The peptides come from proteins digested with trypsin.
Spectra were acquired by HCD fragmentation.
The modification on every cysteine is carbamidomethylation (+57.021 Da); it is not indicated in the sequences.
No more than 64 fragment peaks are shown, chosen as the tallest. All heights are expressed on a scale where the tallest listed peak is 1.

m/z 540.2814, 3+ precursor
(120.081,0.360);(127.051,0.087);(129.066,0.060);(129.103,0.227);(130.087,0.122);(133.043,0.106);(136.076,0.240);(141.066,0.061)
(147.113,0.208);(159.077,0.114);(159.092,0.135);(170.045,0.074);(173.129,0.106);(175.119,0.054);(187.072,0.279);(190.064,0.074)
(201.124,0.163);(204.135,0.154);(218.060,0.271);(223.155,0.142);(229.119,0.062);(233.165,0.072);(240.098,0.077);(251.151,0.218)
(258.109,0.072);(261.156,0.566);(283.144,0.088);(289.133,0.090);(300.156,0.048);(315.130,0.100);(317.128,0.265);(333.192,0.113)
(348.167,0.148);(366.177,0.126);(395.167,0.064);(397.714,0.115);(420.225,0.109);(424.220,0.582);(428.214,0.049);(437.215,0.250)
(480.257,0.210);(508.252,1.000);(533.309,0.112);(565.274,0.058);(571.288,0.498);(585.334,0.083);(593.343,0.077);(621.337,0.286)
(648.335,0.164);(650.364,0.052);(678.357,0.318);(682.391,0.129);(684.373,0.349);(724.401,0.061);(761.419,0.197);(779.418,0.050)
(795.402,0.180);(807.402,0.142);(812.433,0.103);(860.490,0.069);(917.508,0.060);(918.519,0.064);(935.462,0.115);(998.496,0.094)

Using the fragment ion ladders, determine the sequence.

The neutral mass of the precursor (m/z 540.2814, 3+) is 1617.822 Da.

y series | from C-terminus | start H2O + H+ (19.018):
y1 147.113: +128.095 = K
y2 204.135: +57.022 = G
y3 261.156: +57.021 = G
y4 424.220: +163.064 = Y
y5 571.288: +147.068 = F
y6 684.373: +113.085 = L/I
y7 812.433: +128.060 = Q
y(n) 998.496: +186.063 = possibly W, or A + D, or E + G (order not shown)
From the last y ion up to MH+: 620.33 = an unassigned stretch

b ions, from the N-terminus, starting at a proton (1.007):
b2 251.151: +250.144 = possibly H + L/I (order not shown)
b3 366.177: +115.026 = D
b4 437.215: +71.038 = A
b5 508.252: +71.037 = A
b6 621.337: +113.085 = L/I
b7 678.357: +57.020 = G
b8 807.402: +129.045 = E
b9 935.462: +128.060 = Q

Partial sequence: [gap 250.144]DAALGEQLFYGGK. I and L are not distinguished.

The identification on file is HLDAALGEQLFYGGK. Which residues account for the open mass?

Gap 250.144 -> HL (250.143)
Calculated mass 1617.815 Da; observed 1617.822 Da.

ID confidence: almost certain
Interpreted peaks:
mz,ion
147.113,y1+ +K
204.135,y2+ +G
261.156,y3+ +G
424.220,y4+ +Y
571.288,y5+ +F
684.373,y6+ +L
812.433,y7+ +Q
998.496,y9+ +GE
251.151,b2+ +HL
366.177,b3+ +D
437.215,b4+ +A
508.252,b5+ +A
621.337,b6+ +L
678.357,b7+ +G
807.402,b8+ +E
935.462,b9+ +Q
129.103,y1-H2O+
130.087,y1-NH3+
795.402,y7-NH3+
348.167,b3-H2O+
223.155,a2+
480.257,a5+
593.343,a6+
650.364,a7+
159.077,internal-DA-CO
187.072,internal-DA
201.124,internal-LD-CO
229.119,internal-LD
240.098,internal-EQ-H2O
258.109,internal-EQ
300.156,internal-LDA
315.130,internal-GEQ
428.214,internal-LGEQ
120.081,immonium F
136.076,immonium Y